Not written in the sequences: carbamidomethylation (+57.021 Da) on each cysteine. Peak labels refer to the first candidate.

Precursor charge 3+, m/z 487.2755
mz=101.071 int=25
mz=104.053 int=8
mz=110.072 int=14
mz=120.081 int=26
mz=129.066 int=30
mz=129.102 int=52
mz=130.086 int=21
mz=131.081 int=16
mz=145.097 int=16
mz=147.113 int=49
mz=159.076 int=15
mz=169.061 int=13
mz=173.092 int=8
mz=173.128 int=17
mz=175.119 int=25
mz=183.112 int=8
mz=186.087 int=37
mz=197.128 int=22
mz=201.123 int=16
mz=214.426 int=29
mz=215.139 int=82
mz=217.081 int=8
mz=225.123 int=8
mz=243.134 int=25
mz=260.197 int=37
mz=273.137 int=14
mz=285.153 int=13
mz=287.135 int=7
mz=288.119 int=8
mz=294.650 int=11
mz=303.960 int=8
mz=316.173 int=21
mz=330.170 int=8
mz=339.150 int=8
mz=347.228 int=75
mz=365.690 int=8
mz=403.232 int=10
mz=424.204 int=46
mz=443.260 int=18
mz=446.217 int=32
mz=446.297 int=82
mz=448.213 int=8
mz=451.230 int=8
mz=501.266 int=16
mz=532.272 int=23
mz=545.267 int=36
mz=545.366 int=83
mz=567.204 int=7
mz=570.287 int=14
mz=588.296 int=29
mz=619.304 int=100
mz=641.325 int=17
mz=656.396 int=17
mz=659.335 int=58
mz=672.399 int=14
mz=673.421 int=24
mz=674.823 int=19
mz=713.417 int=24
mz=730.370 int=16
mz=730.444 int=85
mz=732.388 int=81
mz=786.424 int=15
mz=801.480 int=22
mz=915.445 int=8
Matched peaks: 730.444 y7, 545.366 y5, 446.297 y4, 215.139 y4-17^2, 347.228 y3, 659.335 b7, 129.102 y1-18, 147.113 y1, 260.197 y2, 186.087 internal-GQ, 129.066 internal-AG, 588.296 b6, 101.071 imm. Q, 713.417 y7-17, 673.421 y6, 801.480 y8, 130.086 y1-17, 656.396 y6-17, 641.325 b7-18, 173.128 internal-SL-28, 201.123 internal-SL, 501.266 b5, 131.081 internal-SA-28, 730.370 b8, 159.076 internal-SA, 570.287 b6-18, 285.153 internal-GQV, 294.650 b6^2, 173.092 b3^2, 330.170 b7^2, 217.081 b2, 183.112 internal-SL-18, 365.690 b8^2, 915.445 b10, 287.135 internal-SAAG
ID: TDKGVSAAGQVVSLK
ID confidence: firm, 99%
Modifications: none
Elemental formula: C62H110N18O22
Calculated monoisotopic mass: 1458.8042 Da
Precursor error: +0.3 ppm
Cleavages seen: 12 of 14
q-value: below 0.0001
Order not fixed by the main ion series: T1-D2, G4-V5

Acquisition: Organism: Mus musculus. Conditions of this sample: strain: mHippoE-2; material: hippocampal cell line lysate; extract: RNA pulldown, streptavidin-agarose, biotin elution. The enzyme used for digestion was trypsin. What were the spectra measured on? Q Exactive HF.